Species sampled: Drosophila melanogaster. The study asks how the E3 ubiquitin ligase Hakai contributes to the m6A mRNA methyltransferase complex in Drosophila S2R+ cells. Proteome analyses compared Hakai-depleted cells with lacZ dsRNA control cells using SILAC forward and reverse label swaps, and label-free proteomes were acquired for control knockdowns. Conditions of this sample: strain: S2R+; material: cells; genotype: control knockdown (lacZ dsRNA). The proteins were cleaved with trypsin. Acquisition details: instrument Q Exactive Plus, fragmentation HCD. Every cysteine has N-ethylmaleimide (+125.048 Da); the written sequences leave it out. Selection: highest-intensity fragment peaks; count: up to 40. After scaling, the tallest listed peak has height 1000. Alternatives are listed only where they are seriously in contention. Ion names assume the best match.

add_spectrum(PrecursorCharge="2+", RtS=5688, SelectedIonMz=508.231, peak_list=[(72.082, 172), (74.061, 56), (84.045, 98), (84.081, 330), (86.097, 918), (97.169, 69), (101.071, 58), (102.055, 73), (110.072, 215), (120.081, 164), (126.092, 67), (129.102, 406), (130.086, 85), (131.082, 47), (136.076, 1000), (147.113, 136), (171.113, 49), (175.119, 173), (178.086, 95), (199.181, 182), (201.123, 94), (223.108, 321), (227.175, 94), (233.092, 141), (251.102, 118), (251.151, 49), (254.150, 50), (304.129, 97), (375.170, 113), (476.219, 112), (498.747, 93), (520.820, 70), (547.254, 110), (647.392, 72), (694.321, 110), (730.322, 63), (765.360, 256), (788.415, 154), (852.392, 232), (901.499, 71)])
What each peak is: 74.061: Imm-T, 84.081: Imm-K-NH3, 120.081: Imm-F, 129.102: y1-H2O, 130.086: y1-NH3, 136.076: Imm-Y, 147.113: y1, 223.108: a2, 233.092: b2-H2O, 251.102: b2, 304.129: b3-H2O, 375.170: y2, 476.219: y3, 547.254: y4, 694.321: y5, 765.360: y6, 852.392: y7
Best hit: YSAFATCK (confidence 99%)
Mods: only the fixed ones; Molecular formula: C46H66N10O14S; Intensity explained: 56%; Bond coverage: 7 of 7; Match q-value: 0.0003; Measured neutral mass: 1014.447 Da; Order not shown by the fragments: none